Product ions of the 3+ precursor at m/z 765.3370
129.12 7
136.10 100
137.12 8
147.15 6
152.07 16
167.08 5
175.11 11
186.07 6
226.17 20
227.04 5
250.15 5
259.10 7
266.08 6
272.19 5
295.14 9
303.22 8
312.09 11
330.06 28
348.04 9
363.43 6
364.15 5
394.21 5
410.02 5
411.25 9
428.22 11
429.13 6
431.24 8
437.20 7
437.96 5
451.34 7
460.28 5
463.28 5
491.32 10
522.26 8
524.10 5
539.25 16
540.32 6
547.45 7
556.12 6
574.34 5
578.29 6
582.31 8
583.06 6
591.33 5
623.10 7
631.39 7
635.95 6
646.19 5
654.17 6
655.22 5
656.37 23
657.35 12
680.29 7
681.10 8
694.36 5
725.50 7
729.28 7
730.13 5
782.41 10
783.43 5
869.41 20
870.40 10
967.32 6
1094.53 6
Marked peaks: 152.07 y2++; 175.11 y1; 303.22 y2; 363.43 y6-H3PO4++; 431.24 y3; 631.39 y11-H3PO4++; 656.37 y5; 657.35 y5 isotope; 680.29 y11++; 725.50 y6-H3PO4; 782.41 y7-H3PO4; 783.43 y7-H3PO4 isotope; 869.41 y8-H3PO4; 870.40 y8-H3PO4 isotope; 967.32 y8; 1094.53 y10-H3PO4
Shortlist:
  LSPQGQQPVS[Phospho]PQSGS[Phospho]PQQQR [0.95]
Modifications: phosphorylation on S10 and phosphorylation on S15
Molecular formula: C88H146N30O38P2
Calculated mass: 2292.9890 Da
Intensity explained: 26%
Protein match: Synapsin-3 (Syn3, Q8JZP2)
Protein's organism: Mus musculus
Precursor neutral mass: 2292.989 Da

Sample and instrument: The origin of the sample is Mus musculus. The mass spectrometer used for acquisition was Orbitrap Fusion Lumos. Low-resolution MS/MS; allow 0.5 m/z on fragment masses.